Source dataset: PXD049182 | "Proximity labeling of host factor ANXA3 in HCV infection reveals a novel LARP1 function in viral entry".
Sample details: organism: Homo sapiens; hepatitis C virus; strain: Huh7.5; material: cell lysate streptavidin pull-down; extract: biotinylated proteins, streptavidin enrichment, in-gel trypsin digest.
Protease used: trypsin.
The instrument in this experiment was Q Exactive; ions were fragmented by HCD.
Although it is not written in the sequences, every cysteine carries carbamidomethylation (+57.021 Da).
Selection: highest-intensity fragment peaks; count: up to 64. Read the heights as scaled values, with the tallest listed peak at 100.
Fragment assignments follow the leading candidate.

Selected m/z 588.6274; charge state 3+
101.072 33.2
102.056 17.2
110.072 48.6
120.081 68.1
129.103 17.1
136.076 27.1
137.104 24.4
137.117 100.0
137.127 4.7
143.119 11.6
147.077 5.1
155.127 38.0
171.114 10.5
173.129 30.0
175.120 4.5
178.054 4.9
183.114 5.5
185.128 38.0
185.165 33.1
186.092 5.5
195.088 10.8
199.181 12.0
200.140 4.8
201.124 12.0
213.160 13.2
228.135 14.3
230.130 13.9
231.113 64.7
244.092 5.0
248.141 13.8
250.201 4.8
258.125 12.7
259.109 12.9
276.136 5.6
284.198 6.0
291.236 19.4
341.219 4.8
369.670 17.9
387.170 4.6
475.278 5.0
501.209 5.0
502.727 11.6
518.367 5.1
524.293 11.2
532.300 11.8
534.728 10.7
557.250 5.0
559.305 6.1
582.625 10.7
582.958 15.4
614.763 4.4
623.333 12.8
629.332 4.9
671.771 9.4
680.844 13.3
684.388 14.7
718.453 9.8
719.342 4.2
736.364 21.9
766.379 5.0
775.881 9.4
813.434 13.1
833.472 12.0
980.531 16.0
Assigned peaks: y1 155.13, y2 291.24, y4 518.37, y6 718.45, y7 833.47, y8 980.53, y9(2+) 559.31, y11(2+) 623.33, y12(2+) 680.84, b2 276.14, y1-18 137.12, y13-17(2+) 736.36, b2-18 258.13, b2-17 259.11, b3-17 387.17, b4-18 501.21, b11-18(2+) 614.76, b12-18(2+) 671.77, a1 101.07, a2 248.14, precursor-18(3+) 582.63, precursor-17(3+) 582.96, DAG internal 244.09, imm. E 102.06, imm. H 110.07, imm. F 120.08
Suggested sequence: QFQDAGHFDAENIK[Label:13C(6)15N(2)]K[Label:13C(6)15N(2)]
Match confidence: very strong, 99%
Molecular formula: C65[13C]12H114N18[15N]4O25; Error: -0.3 ppm; Intensity explained: 51%; Bond coverage: 10 of 14; Precursor neutral mass: 1762.860 Da; Residues the ladder does not order: Q1-F2, A5-G6, A10-E11, N12-I13